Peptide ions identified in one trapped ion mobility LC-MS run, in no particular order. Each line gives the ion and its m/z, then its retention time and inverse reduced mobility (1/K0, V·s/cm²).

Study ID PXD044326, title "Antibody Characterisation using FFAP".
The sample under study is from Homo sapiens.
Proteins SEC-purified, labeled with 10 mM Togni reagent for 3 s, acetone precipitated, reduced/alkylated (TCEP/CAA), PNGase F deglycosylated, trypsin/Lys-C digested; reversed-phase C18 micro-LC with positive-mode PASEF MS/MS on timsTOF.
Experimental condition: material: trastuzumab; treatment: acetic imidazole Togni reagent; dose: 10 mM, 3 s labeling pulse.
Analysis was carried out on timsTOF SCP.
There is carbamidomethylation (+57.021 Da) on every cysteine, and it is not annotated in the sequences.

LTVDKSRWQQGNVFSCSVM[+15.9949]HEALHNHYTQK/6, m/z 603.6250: 20.4 min, 1/K0 0.746
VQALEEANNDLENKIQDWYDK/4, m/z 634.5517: 28.1 min, 1/K0 0.855